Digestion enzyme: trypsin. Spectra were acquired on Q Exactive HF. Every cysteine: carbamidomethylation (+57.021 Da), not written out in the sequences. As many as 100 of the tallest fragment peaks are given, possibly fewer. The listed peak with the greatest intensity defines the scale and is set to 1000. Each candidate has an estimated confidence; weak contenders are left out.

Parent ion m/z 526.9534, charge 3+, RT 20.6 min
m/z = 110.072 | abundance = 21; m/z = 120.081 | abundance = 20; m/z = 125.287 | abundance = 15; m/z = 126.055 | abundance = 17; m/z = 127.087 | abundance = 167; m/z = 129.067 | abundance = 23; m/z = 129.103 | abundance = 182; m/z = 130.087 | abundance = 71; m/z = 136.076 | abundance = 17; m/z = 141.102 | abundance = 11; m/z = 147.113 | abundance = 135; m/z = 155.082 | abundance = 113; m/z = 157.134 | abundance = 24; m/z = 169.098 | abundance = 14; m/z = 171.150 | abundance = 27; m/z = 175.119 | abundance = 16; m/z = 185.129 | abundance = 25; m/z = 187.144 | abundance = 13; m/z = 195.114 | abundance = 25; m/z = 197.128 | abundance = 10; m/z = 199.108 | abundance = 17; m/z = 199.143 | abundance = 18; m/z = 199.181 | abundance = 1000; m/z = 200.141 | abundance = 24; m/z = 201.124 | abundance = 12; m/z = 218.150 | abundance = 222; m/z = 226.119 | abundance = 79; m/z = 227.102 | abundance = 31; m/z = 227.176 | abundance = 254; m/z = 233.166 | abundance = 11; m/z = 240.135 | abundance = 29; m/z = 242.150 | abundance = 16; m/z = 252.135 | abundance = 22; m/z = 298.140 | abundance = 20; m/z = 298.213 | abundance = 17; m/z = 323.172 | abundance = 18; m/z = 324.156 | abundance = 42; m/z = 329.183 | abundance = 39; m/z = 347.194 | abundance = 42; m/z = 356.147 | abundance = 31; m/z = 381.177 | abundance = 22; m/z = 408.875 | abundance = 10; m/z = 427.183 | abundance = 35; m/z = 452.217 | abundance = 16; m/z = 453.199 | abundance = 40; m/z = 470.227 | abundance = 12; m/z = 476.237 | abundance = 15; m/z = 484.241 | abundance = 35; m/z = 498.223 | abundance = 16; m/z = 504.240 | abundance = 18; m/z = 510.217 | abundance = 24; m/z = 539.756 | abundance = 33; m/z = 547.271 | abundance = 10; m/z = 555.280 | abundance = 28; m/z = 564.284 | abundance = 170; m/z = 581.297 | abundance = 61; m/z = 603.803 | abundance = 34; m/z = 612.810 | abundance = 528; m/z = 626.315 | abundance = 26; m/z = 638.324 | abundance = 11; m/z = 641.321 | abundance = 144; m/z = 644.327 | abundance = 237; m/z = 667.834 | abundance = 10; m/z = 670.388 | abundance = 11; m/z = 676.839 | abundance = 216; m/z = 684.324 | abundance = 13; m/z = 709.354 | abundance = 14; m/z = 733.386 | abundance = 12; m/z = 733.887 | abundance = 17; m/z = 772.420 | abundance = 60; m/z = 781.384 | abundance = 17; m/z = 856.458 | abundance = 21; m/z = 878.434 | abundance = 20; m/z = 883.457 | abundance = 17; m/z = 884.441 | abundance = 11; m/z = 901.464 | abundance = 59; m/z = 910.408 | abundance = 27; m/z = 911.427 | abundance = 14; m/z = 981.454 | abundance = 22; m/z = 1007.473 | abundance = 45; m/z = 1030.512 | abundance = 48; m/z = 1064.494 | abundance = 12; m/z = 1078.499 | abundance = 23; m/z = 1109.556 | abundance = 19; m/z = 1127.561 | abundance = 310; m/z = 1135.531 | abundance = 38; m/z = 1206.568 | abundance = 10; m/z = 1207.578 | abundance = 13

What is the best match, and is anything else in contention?
1) LIAGPPEEKPAEEAK 99%

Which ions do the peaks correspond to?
{"y1": 147.113, "y2": 218.150, "y3": 347.194, "y4": 476.237, "y5": 547.271, "y6": 644.327, "y7": 772.420, "y8": 901.464, "y9": 1030.512, "y10": 1127.561, "y10^2+": 564.284, "y11^2+": 612.810, "y12^2+": 641.321, "y13^2+": 676.839, "y14^2+": 733.386, "b2": 227.176, "b3": 298.213, "y1-H2O": 129.103, "y1-NH3": 130.087, "y2-H2O": 200.141, "y2-NH3": 201.124, "y3-H2O": 329.183, "y6-H2O": 626.315, "y8-H2O": 883.457, "y8-NH3": 884.441, "y10-H2O": 1109.556, "y10-H2O^2+": 555.280, "y11-NH3": 1207.578, "y11-H2O^2+": 603.803, "y13-H2O^2+": 667.834, "a2": 199.181, "internal GP-CO": 127.087, "internal AG": 129.067, "internal PA-CO": 141.102, "internal GP": 155.082, "internal IA-CO": 157.134, "internal PA": 169.098, "internal IA": 185.129, "internal PP": 195.114, "internal PE-CO": 199.108, "internal AGP": 226.119, "internal PE": 227.102, "internal IAG": 242.150, "internal GPP": 252.135, "internal PAE": 298.140, "internal AGPP": 323.172, "internal PPE": 324.156, "internal PEE": 356.147, "internal GPPE": 381.177, "internal PAEE": 427.183, "internal PPEE": 453.199, "internal PEEK": 484.241, "internal PAEEA": 498.223, "internal PPEEK": 581.297, "y14^2+ isotope": 733.887}

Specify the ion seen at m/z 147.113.
m/z 147.113 is due to y1, that is, the last residue (K), charge 1+.

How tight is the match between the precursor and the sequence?
Error in ppm: +5.2 (calculated m/z 526.9506).

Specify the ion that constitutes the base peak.
The signal at m/z 199.181 is annotated a2: the first 2 residues (LI), charge 1+, minus CO.

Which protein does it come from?
Myosin light chain alkali (A0A9E7YV02, Locusta migratoria), residues 148 to 162.